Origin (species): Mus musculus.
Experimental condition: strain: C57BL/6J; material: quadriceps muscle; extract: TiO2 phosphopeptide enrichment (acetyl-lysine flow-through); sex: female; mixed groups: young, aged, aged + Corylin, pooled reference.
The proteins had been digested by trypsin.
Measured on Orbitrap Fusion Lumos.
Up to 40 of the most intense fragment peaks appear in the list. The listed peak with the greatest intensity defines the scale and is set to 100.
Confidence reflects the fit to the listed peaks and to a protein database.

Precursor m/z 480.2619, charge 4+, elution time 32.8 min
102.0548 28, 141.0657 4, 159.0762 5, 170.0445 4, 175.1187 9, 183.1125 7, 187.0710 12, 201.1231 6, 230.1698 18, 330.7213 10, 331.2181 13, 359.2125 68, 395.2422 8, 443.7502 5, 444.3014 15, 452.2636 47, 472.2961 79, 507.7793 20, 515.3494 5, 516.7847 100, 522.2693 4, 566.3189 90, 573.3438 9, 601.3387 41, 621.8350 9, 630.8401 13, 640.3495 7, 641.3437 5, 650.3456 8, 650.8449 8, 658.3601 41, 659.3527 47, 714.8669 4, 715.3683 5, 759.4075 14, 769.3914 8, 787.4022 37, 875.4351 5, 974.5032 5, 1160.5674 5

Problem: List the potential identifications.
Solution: (+229.16)-ELEGEVENEQK(+229.16)R, probability 99%

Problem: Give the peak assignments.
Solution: imm E = 102.0548 | internal-EG-CO = 159.0762 | y1 = 175.1187 | internal-EG = 187.0710 | cleaved tag = 230.1698 | y3^2+ = 330.7213 | a1 = 331.2181 | b1 = 359.2125 | y4^2+ = 395.2422 | y5-NH3^2+ = 443.7502 | a2 = 444.3014 | y5^2+ = 452.2636 | b2 = 472.2961 | y6-H2O^2+ = 507.7793 | y2-NH3 = 515.3494 | y6^2+ = 516.7847 | y7^2+ = 566.3189 | a3 = 573.3438 | b3 = 601.3387 | y8-H2O^2+ = 621.8350 | y8^2+ = 630.8401 | b4-H2O = 640.3495 | y9-H2O^2+ = 650.3456 | y9-H2O^2+ M+1 = 650.8449 | b4 = 658.3601 | y9^2+ = 659.3527 | y10-H2O^2+ = 714.8669 | y10-H2O^2+ M+1 = 715.3683 | a5 = 759.4075 | b5-H2O = 769.3914 | b5 = 787.4022

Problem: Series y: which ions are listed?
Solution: y1, y3, y4, y5, y6, y7, y8 and y9.

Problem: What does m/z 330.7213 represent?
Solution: The peak at m/z 330.7213 is y3^2+: the last 3 residues (QKR), charge 2+.

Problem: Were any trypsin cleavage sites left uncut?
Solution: The missed-cleavage count is 1, with no cut after K11.

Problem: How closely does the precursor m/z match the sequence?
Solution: Referenced to the computed m/z of 480.2625, the error is -1.3 ppm.